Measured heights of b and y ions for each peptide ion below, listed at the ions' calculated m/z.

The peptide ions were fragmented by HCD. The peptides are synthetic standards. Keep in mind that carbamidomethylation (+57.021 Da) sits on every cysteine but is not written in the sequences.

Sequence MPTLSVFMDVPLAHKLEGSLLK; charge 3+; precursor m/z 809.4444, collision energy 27
1) 147.11 (22.0) (y1)
2) 260.20 (21.8) (y2)
3) 330.15 (47.3) (b3)
4) 517.33 (26.9) (y5)
5) 653.40 (38.6) (y12++)
6) 702.93 (66.9) (y13++)
7) 759.46 (38.0) (y7)
8) 760.45 (29.2) (y14++)
9) 776.40 (28.9) (b7)
10) 899.50 (100.0) (y16++)
11) 949.03 (42.4) (y17++)
12) 992.55 (66.2) (y18++)
13) 1049.09 (42.3) (y19++)
14) 1084.07 (33.5) (b20++)
15) 1099.62 (37.1) (y20++)
16) 1305.79 (41.6) (y12)

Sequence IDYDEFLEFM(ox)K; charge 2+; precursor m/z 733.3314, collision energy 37
1) 147.11 (33.2) (y1)
2) 229.12 (100.0) (b2)
3) 294.15 (77.0) (y2)
4) 441.22 (97.3) (y3)
5) 507.21 (6.4) (b4)
6) 570.26 (54.4) (y4)
7) 636.25 (2.3) (b5)
8) 683.34 (33.5) (y5)
9) 783.32 (10.8) (b6)
10) 830.41 (30.2) (y6)
11) 959.45 (16.7) (y7)
12) 1074.48 (18.8) (y8)
13) 1237.54 (7.8) (y9)
14) 1352.57 (7.7) (y10)

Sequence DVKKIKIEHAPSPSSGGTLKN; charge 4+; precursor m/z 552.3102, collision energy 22
1) 133.06 (52.8) (y1)
2) 261.16 (11.5) (y2)
3) 338.68 (54.5) (y7++)
4) 374.24 (21.3) (y3)
5) 430.73 (56.2) (y9++)
6) 449.60 (24.1) (b12+++)
7) 481.95 (20.0) (b13+++)
8) 510.96 (100.0) (b14+++)
9) 522.77 (15.2) (y11++)
10) 532.31 (48.9) (y5)
11) 539.97 (36.0) (b15+++)
12) 558.98 (36.4) (b16+++)
13) 577.98 (12.4) (b17+++)
14) 581.85 (32.0) (b10++)
15) 589.33 (43.5) (y6)
16) 649.36 (16.8) (b19+++)
17) 673.89 (74.0) (b12++)
18) 676.36 (61.7) (y7)
19) 763.39 (17.4) (y8)
20) 765.94 (70.8) (b14++)
21) 809.45 (19.4) (b15++)
22) 860.45 (18.3) (y9)

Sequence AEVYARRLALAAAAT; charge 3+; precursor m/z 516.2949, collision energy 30
1) 120.07 (35.2) (y1)
2) 191.10 (6.3) (y2)
3) 201.09 (3.7) (b2)
4) 300.16 (0.5) (b3)
5) 423.73 (0.9) (b7++)
6) 572.34 (1.5) (b10++)
7) 607.85 (11.4) (b11++)
8) 624.36 (0.5) (y12++)
9) 643.37 (43.2) (b12++)
10) 673.90 (1.8) (y13++)
11) 678.89 (100.0) (b13++)
12) 701.42 (8.6) (y8)
13) 714.41 (64.9) (b14++)

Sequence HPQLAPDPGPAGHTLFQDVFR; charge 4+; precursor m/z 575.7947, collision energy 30
1) 175.12 (12.8) (y1)
2) 235.12 (26.6) (b2)
3) 274.15 (4.7) (b5++)
4) 322.19 (3.0) (y2)
5) 363.18 (17.8) (b3)
6) 406.21 (2.7) (y6++)
7) 421.26 (12.4) (y3)
8) 463.24 (13.9) (y12+++)
9) 476.26 (28.5) (b4)
10) 514.60 (30.7) (y14+++)
11) 536.28 (14.8) (y4)
12) 547.30 (72.4) (b5)
13) 581.80 (3.3) (y9++)
14) 585.29 (3.4) (y16+++)
15) 610.31 (11.5) (y10++)
16) 645.83 (9.4) (y11++)
17) 664.34 (20.5) (y5)
18) 694.36 (66.6) (y12++)
19) 722.87 (56.6) (y13++)
20) 759.38 (58.1) (b7)
21) 771.40 (100.0) (y14++)
22) 811.41 (36.3) (y6)
23) 913.45 (4.4) (b9)
24) 924.49 (22.1) (y7)
25) 1025.54 (24.5) (y8)
26) 1219.62 (5.2) (y10)

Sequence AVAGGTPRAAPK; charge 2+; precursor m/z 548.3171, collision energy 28
1) 147.11 (12.4) (y1)
2) 171.11 (41.2) (b2)
3) 244.17 (17.8) (y2)
4) 427.75 (15.4) (y9++)
5) 463.26 (71.7) (y10++)
6) 639.39 (14.1) (y6)
7) 797.46 (14.7) (y8)
8) 852.47 (22.4) (b10)
9) 854.48 (40.1) (y9)
10) 925.52 (100.0) (y10)